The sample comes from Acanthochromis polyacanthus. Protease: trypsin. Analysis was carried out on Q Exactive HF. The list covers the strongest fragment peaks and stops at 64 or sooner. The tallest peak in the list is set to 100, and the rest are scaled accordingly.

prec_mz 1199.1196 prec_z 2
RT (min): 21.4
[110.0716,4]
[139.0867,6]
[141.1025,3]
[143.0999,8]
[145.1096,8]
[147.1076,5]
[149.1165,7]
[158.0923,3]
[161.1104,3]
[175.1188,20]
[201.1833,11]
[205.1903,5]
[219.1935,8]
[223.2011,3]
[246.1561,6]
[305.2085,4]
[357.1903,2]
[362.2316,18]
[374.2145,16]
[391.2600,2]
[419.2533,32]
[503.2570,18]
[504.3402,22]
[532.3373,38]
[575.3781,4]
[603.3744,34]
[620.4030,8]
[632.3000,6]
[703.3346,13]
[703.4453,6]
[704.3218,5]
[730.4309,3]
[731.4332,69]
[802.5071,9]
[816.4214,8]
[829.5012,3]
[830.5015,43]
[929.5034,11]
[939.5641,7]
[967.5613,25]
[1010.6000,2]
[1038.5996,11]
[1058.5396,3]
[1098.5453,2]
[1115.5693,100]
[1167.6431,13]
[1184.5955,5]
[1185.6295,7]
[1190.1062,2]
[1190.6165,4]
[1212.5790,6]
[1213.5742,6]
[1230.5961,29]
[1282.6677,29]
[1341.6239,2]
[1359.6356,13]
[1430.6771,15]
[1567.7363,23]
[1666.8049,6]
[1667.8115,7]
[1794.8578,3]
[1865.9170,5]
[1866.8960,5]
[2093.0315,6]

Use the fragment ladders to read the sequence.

Precursor (2+) at m/z 1199.1196: neutral mass 2396.225 Da.

y ladder from the C-terminus, baseline water + proton = 19.018:
y1 175.1188: +156.1010 = R
y2 246.1561: +71.0373 = A
y3 374.2145: +128.0584 = Q
y4 503.2570: +129.0425 = E
y5 632.3000: +129.0430 = E
y6 703.3346: +71.0346 = A
y7 816.4214: +113.0868 = L/I
y8 929.5034: +113.0820 = L/I
y9 1058.5396: +129.0362 = E
y10 1115.5693: +57.0297 = G
y11 1230.5961: +115.0268 = a gap consistent with D
y12 1359.6356: +129.0395 = E
y13 1430.6771: +71.0415 = A
y14 1567.7363: +137.0592 = H
y15 1666.8049: +99.0686 = V
y16 1794.8578: +128.0529 = Q
From the final y ion to the whole peptide (MH+): 602.37 = residues left unassigned

Start at 1.007 (a proton) and follow the b series from the N-terminus:
b1 362.2316: +361.2243 = G with the terminal +304.21
b2 419.2533: +57.0217 = G
b3 532.3373: +113.0840 = L/I
b4 603.3744: +71.0371 = A
b5 731.4332: +128.0588 = Q
b6 830.5015: +99.0683 = V
b7 967.5613: +137.0598 = H
b8 1038.5996: +71.0383 = A
b9 1167.6431: +129.0435 = E
b10 1282.6677: +115.0246 = a gap consistent with D

These steps get as far as [iTRAQ8plex]-GGLAQVHAE<gap 115.0246>GELLAEEQAR, leaving the gaps open. Read L as L or I.

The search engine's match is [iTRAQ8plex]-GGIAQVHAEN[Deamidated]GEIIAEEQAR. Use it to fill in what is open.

115.0246 = N[Deamidated] (calculated 115.027)
Whole peptide: calculated 2396.224 Da, measured 2396.225.

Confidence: 0.99
Assigned peaks: 110.0716 (immonium H), 158.0923 (y1-NH3), 175.1188 (y1), 246.1561 (y2), 357.1903 (y3-NH3), 362.2316 (b1), 374.2145 (y3), 391.2600 (a2), 419.2533 (b2), 503.2570 (y4), 504.3402 (a3), 532.3373 (b3), 575.3781 (a4), 603.3744 (b4), 632.3000 (y5), 703.3346 (y6), 731.4332 (b5), 802.5071 (a6), 816.4214 (y7), 830.5015 (b6), 929.5034 (y8), 939.5641 (a7), 967.5613 (b7), 1010.6000 (a8), 1038.5996 (b8), 1058.5396 (y9), 1098.5453 (y10-NH3), 1115.5693 (y10), 1167.6431 (b9), 1190.1062 (prec-H2O(2+)), 1190.6165 (prec-NH3(2+)), 1212.5790 (y11-H2O), 1213.5742 (y11-NH3), 1230.5961 (y11), 1282.6677 (b10), 1341.6239 (y12-H2O), 1359.6356 (y12), 1430.6771 (y13), 1567.7363 (y14), 1666.8049 (y15), 1667.8115 (y15 isotope), 1794.8578 (y16)